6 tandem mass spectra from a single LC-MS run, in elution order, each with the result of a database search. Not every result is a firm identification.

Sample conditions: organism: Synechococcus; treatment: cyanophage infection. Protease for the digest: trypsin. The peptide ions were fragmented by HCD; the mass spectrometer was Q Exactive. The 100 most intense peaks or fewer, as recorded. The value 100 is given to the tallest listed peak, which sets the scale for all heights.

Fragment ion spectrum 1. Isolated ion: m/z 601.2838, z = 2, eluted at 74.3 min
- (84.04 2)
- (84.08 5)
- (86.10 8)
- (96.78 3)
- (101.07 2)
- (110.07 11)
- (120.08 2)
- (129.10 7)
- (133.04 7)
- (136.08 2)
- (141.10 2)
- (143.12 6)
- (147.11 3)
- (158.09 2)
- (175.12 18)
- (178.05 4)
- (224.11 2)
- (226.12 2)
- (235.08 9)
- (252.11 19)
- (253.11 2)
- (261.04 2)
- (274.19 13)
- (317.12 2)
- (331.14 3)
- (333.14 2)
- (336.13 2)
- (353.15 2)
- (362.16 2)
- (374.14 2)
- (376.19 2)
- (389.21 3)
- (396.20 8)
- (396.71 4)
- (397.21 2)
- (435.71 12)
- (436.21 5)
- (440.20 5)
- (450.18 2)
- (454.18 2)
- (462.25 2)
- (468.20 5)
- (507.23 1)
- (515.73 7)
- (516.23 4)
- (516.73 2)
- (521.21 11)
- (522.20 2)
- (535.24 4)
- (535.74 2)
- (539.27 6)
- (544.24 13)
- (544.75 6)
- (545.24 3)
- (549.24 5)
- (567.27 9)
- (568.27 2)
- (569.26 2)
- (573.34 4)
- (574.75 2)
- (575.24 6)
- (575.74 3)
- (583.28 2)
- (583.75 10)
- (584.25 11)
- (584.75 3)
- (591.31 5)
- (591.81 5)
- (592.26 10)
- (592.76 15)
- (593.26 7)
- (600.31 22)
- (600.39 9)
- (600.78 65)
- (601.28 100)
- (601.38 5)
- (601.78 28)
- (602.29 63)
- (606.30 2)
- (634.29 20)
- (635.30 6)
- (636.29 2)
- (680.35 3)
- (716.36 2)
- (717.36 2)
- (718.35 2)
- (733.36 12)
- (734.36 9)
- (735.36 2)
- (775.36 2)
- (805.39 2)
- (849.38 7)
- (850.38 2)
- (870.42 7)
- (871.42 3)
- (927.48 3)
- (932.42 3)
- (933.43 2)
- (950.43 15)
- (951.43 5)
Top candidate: LGC(+57.02)HVIAC(+57.02)DR with an M+1 precursor, secure
Ion assignments: 86.10 (immonium L/I) | 110.07 (immonium H) | 133.04 (immonium C(cam)) | 143.12 (a2) | 158.09 (y1-NH3) | 175.12 (y1) | 331.14 (b3) | 435.71 (y7++) | 436.21 (y7++ 13C) | 440.20 (a4) | 450.18 (y3) | 454.18 (GC(+57.02)HV internal) | 468.20 (b4) | 515.73 (y8++) | 516.23 (y8++ 13C) | 521.21 (y4) | 539.27 (a5) | 544.24 (y9++) | 544.75 (y9++ 13C) | 545.24 (y9++ 13C2) | 567.27 (b5) | 568.27 (b5 13C) | 592.26 (prec-NH3++) | 600.78 (prec++) | 601.28 (prec++ 13C) | 634.29 (y5) | 635.30 (y5 13C) | 680.35 (b6) | 733.36 (y6) | 734.36 (y6 13C) | 870.42 (y7) | 871.42 (y7 13C)

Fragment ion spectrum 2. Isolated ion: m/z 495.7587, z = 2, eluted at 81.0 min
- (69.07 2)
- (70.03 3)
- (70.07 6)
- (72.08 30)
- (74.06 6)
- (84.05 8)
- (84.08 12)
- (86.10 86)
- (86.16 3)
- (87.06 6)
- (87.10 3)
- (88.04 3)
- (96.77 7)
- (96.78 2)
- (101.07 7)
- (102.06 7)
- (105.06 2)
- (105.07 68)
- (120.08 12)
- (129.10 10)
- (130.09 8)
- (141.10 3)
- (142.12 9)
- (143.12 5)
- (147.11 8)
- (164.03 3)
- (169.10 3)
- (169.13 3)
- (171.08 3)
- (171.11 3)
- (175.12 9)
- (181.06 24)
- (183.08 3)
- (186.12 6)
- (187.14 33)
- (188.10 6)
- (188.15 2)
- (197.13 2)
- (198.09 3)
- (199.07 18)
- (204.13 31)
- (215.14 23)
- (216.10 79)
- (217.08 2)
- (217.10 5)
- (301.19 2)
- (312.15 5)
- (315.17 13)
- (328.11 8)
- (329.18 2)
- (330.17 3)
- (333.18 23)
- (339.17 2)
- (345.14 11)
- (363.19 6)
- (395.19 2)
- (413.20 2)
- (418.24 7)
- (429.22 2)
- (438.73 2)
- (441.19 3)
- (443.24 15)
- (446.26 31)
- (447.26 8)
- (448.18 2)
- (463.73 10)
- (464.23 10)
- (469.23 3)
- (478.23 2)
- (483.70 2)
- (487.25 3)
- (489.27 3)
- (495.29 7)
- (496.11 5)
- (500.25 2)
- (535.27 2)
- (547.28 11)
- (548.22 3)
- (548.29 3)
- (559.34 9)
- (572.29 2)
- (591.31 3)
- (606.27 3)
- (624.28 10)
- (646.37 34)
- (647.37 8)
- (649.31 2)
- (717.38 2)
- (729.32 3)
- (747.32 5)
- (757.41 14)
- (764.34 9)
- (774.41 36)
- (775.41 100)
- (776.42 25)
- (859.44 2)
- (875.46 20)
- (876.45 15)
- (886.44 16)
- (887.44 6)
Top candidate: SQTDLIE(+57.02)K, uncertain or QSTDLIE(+57.02)K, outside chance
These differ by one swap of neighbours.
Ion assignments (first sequence): 74.06 (immonium T) | 84.05 (immonium Q-NH3) | 84.08 (immonium K-NH3) | 86.10 (immonium L/I) | 87.10 (immonium L/I 13C) | 88.04 (immonium D) | 101.07 (immonium Q) | 129.10 (y1-H2O) | 130.09 (y1-NH3) | 147.11 (y1) | 188.10 (a2) | 198.09 (b2-H2O) | 199.07 (b2-NH3) | 216.10 (b2) | 217.08 (TD internal) | 217.10 (b2 13C) | 312.15 (TDL-H2O internal) | 315.17 (y2-H2O) | 330.17 (TDL internal) | 333.18 (y2) | 345.14 (QTD internal) | 443.24 (y7-H2O++) | 446.26 (y3) | 447.26 (y3 13C) | 487.25 (prec-NH3++) | 559.34 (y4) | 757.41 (y6-H2O) | 775.41 (y6) | 776.42 (y6 13C) | 886.44 (y7-NH3) | 887.44 (y7-NH3 13C)

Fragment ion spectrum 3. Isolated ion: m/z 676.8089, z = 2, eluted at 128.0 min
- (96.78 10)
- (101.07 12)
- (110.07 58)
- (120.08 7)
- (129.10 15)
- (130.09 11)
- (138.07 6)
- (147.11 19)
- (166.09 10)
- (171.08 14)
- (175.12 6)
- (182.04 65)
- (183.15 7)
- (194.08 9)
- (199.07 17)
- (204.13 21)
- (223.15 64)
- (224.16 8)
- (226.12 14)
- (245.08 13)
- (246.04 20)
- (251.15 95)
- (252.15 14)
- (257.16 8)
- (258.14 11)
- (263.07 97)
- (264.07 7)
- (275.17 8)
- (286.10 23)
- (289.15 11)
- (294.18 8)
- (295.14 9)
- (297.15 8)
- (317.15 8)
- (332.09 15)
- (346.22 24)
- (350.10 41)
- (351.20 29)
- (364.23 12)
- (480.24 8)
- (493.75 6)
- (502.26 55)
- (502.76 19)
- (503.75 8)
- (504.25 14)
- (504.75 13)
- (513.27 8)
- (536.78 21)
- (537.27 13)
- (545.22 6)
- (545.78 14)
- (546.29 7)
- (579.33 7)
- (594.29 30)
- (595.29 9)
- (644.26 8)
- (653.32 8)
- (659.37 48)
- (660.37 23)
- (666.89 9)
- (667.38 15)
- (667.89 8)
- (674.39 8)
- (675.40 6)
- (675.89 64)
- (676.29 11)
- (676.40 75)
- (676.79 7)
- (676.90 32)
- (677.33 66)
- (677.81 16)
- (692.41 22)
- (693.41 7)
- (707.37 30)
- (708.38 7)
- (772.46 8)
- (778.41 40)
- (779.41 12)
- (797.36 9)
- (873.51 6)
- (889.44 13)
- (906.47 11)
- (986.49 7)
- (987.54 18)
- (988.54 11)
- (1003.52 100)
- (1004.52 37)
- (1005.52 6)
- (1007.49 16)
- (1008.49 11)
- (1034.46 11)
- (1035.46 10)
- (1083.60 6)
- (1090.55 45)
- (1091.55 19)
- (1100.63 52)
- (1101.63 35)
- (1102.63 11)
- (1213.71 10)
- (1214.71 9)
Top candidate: DM(+15.99)SPQALNE(+57.02)FK, favoured or DM(+15.99)SPQALNEFK(+57.02), outside chance
The fragments leave the site open.
Ion assignments (first sequence): 101.07 (immonium Q) | 120.08 (immonium F) | 129.10 (y1-H2O) | 130.09 (y1-NH3) | 147.11 (y1) | 199.07 (b2-CH4SO) | 263.07 (b2) | 264.07 (b2 13C) | 286.10 (b3-CH4SO) | 294.18 (y2) | 297.15 (PQA internal) | 332.09 (b3-H2O) | 350.10 (b3) | 480.24 (y3) | 493.75 (y8-NH3++) | 502.26 (y8++) | 502.76 (y8++ 13C) | 536.78 (y9-H2O++) | 537.27 (y9-H2O++ 13C) | 545.78 (y9++) | 546.29 (y9++ 13C) | 594.29 (y4) | 595.29 (y4 13C) | 707.37 (y5) | 708.38 (y5 13C) | 778.41 (y6) | 779.41 (y6 13C) | 889.44 (y7-NH3) | 906.47 (y7) | 986.49 (y8-NH3) | 1003.52 (y8) | 1004.52 (y8 13C) | 1005.52 (y8 13C2) | 1090.55 (y9) | 1091.55 (y9 13C)

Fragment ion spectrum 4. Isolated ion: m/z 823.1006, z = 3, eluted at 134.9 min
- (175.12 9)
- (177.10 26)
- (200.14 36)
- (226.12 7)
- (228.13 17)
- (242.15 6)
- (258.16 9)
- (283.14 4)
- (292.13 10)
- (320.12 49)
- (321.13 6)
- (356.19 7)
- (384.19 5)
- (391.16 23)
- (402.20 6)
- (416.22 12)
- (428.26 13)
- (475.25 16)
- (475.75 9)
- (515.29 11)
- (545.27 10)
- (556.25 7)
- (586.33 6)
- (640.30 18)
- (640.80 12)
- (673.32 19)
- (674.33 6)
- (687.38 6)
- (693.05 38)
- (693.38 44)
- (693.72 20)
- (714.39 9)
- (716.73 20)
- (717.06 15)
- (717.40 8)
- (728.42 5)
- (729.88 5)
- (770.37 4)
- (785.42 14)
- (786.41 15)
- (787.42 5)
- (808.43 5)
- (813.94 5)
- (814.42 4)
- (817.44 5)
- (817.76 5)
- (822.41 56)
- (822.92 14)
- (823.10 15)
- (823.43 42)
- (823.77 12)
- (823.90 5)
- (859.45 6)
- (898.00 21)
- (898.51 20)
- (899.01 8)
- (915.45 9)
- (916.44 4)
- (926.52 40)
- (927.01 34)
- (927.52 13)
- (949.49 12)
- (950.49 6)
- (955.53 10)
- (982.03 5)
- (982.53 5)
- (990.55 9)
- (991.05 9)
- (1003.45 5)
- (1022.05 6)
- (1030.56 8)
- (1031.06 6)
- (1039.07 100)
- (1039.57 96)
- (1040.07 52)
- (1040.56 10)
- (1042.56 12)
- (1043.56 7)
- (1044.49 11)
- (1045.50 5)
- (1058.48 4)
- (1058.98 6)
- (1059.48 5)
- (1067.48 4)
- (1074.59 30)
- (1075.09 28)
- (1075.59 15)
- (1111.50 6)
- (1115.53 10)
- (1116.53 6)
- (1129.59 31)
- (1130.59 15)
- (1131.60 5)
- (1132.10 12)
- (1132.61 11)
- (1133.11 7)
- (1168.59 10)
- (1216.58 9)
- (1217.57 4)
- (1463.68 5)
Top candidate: (+57.02)-FDAPQGPIEVRPNHHISQIVR, favoured or FD(+57.02)APQGPIEVRPNHHISQIVR, outside chance
The fragments leave the site open.
Ion assignments (first sequence): 175.12 (y1) | 177.10 (a1) | 283.14 (PQG internal) | 292.13 (a2) | 320.12 (b2) | 321.13 (b2 13C) | 391.16 (b3) | 693.05 (y18+++) | 693.38 (y18+++ 13C) | 693.72 (y18+++ 13C2) | 716.73 (y19+++) | 717.06 (y19+++ 13C) | 717.40 (y19+++ 13C2) | 728.42 (y12++) | 823.10 (prec+++) | 823.43 (prec+++ 13C) | 823.77 (prec+++ 13C2) | 898.00 (y15++) | 898.51 (y15++ 13C) | 899.01 (y15++ 13C2) | 926.52 (y16++) | 927.01 (y16++ 13C) | 927.52 (y16++ 13C2) | 982.03 (y17-NH3++) | 982.53 (y17-NH3++ 13C) | 990.55 (y17++) | 991.05 (y17++ 13C) | 1030.56 (y18-NH3++) | 1031.06 (y18-NH3++ 13C) | 1039.07 (y18++) | 1039.57 (y18++ 13C) | 1040.07 (y18++ 13C2) | 1040.56 (y18++ 13C3) | 1074.59 (y19++) | 1075.09 (y19++ 13C) | 1075.59 (y19++ 13C2) | 1132.10 (y20++) | 1132.61 (y20++ 13C) | 1133.11 (y20++ 13C2)

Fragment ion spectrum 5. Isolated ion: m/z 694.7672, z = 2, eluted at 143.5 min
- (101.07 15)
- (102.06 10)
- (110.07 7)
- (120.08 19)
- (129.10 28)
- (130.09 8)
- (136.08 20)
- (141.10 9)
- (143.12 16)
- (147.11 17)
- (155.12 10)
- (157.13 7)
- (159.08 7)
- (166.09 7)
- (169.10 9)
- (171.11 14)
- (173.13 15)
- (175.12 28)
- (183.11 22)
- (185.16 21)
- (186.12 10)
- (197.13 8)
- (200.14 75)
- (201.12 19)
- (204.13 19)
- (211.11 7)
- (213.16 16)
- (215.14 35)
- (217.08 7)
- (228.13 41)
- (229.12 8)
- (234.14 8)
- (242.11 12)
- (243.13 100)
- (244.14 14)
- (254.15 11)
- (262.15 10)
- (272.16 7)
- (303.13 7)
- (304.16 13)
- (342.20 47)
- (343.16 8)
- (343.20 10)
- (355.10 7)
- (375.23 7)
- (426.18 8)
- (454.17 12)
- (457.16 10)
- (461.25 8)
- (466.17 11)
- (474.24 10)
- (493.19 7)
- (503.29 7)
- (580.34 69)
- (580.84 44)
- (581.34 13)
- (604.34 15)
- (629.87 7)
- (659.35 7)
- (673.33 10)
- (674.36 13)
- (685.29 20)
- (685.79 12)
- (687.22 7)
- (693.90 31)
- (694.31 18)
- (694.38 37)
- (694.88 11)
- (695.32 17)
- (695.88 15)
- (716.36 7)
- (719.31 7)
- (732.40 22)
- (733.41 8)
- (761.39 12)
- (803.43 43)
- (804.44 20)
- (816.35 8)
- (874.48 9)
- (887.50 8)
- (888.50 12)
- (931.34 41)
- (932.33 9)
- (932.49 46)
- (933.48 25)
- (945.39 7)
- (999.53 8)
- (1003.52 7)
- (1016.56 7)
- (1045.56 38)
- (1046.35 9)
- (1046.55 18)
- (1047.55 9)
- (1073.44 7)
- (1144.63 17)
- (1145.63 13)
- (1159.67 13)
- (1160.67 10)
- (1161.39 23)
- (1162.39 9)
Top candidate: NLDDPFDDH(+57.02)ED, uncertain or NLDDPFDDHE(+57.02)D, outside chance or NLDDPFDDHED(+57.02), outside chance
The fragments leave the site open.
Ion assignments (first sequence): 102.06 (immonium E) | 110.07 (immonium H) | 120.08 (immonium F) | 200.14 (a2) | 211.11 (b2-NH3) | 228.13 (b2) | 343.16 (b3) | 457.16 (y3) | 466.17 (y7++) | 685.29 (b6-NH3) | 687.22 (y5) | 931.34 (y7) | 1046.35 (y8) | 1161.39 (y9) | 1162.39 (y9 13C)

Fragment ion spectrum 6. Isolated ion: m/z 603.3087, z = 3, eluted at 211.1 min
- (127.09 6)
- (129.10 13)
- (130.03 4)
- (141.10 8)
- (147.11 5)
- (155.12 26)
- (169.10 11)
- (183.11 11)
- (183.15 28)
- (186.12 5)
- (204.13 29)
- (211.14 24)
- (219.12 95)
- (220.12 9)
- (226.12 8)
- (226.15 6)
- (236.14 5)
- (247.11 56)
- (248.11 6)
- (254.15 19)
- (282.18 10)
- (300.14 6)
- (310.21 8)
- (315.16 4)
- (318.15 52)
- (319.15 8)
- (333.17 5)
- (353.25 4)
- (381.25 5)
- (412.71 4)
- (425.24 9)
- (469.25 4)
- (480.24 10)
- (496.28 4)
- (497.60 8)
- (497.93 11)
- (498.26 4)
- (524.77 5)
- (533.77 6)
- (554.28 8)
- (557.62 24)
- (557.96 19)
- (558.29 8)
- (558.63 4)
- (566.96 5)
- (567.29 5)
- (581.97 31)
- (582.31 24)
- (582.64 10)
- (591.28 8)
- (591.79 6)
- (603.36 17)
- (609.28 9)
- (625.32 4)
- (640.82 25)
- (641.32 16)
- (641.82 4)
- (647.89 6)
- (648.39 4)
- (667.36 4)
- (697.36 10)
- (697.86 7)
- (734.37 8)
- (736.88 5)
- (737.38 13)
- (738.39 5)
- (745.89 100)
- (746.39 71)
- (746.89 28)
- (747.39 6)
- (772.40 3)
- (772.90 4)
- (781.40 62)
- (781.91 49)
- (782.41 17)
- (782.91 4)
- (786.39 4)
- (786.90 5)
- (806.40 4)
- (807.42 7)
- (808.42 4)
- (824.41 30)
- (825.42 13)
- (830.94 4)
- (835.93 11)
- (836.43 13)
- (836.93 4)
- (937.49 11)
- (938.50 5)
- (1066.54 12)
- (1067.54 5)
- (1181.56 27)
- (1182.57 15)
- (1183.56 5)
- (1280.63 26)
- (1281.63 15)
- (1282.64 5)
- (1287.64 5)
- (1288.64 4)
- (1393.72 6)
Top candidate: none found